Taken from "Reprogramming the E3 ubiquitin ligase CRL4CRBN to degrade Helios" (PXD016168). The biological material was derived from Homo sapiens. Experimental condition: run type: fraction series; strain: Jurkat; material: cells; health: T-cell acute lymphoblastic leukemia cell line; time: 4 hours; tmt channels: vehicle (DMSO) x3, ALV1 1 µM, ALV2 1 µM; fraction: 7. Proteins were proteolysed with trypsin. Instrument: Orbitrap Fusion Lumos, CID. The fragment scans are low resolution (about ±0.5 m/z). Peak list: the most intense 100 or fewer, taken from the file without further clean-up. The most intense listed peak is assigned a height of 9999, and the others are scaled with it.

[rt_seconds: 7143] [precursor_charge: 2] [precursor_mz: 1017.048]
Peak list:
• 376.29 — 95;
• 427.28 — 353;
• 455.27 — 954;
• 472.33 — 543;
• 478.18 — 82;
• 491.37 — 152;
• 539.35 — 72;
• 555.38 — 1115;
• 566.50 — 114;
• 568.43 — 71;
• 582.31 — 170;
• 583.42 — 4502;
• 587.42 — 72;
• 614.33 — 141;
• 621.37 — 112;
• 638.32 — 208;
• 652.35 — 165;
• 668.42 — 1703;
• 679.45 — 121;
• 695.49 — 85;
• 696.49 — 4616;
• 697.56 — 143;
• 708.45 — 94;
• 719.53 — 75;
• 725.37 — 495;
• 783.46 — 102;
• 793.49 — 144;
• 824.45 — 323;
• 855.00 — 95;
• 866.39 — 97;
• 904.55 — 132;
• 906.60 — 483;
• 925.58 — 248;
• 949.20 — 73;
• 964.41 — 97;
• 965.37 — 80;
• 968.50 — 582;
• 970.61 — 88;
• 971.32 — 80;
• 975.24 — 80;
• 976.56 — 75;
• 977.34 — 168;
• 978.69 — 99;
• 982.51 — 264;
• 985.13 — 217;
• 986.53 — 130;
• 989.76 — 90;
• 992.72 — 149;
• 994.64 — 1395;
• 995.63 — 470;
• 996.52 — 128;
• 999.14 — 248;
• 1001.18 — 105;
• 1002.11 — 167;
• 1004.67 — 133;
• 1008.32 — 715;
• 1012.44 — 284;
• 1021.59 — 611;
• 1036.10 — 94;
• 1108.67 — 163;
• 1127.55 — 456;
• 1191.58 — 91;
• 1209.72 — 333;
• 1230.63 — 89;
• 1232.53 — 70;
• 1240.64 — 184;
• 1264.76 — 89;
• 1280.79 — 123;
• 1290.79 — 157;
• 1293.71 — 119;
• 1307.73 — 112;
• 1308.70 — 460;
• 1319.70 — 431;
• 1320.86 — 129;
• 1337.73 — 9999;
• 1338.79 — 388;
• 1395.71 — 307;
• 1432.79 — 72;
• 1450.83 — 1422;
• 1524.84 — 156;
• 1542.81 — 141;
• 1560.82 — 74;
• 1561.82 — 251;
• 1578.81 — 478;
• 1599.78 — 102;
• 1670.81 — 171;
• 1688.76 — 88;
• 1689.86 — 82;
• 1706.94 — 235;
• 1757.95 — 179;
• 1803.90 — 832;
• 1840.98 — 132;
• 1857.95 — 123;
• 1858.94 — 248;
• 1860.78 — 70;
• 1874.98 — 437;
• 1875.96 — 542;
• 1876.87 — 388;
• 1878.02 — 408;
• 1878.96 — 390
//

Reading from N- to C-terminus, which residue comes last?
Arginine [R].

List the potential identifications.
(+229.16)-PQQIPIDSTVSFGASTR, probability 0.99

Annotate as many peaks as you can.
427.28 [a2] | 455.27 [b2] | 555.38 [a3] | 583.42 [b3] | 638.32 [y6] | 668.42 [a4] | 696.49 [b4] | 697.56 [b4 13C] | 725.37 [y7] | 824.45 [y8] | 906.60 [b6] | 925.58 [y9] | 994.64 [y10-H2O] | 995.63 [y10-H2O 13C] | 1012.44 [y10] | 1021.59 [b7] | 1127.55 [y11] | 1209.72 [b9] | 1308.70 [b10] | 1319.70 [y13-H2O] | 1320.86 [y13-H2O 13C] | 1337.73 [y13] | 1338.79 [y13 13C] | 1395.71 [b11] | 1450.83 [y14] | 1561.82 [y15-NH3] | 1578.81 [y15] | 1706.94 [y16] | 1858.94 [b16]

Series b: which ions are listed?
b2, b3, b4, b6, b7, b9, b10, b11 and b16.

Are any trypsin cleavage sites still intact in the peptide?
Missed sites: 0.

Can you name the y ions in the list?
y6, y7, y8, y9, y10, y11, y13, y14, y15 and y16.